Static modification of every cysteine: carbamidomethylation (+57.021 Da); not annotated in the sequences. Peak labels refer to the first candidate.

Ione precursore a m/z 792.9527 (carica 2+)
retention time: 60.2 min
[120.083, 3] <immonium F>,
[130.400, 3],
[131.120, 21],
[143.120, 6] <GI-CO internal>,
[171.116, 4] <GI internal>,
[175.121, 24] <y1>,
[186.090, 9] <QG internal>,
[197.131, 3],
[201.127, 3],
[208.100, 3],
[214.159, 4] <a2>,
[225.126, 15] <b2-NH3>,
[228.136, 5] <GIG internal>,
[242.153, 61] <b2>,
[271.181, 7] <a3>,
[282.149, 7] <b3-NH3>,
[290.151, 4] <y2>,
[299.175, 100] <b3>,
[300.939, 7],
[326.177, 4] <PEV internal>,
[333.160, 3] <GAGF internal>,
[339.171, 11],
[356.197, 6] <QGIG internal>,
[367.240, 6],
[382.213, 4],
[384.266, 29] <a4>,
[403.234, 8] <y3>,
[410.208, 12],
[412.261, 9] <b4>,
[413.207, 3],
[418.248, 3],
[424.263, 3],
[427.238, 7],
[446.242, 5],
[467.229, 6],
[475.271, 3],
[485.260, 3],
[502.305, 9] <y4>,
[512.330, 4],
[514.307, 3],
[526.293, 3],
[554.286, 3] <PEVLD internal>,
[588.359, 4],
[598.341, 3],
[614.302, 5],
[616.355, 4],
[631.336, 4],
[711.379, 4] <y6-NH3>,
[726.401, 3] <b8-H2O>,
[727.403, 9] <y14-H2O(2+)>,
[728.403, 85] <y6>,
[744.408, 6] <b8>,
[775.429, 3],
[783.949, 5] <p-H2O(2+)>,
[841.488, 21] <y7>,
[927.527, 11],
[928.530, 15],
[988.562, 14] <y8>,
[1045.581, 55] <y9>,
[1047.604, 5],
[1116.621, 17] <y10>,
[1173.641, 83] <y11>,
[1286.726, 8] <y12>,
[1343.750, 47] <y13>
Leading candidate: IQGIGAGFIPEVLDR
Probability correct: 99%
Elemental formula: C72H117N19O21 | Theoretical neutral mass: 1583.8671 Da | Precursor mass error: +14.9 ppm | Observed mass: 1583.891 Da

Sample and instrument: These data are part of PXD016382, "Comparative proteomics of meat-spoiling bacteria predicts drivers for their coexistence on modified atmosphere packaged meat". Experimental condition: material: bacterial cells; medium: meat simulation medium; time: exponential growth phase. Proteins were subjected to digestion with trypsin. Instrument and fragmentation method: Q Exactive HF-X, HCD.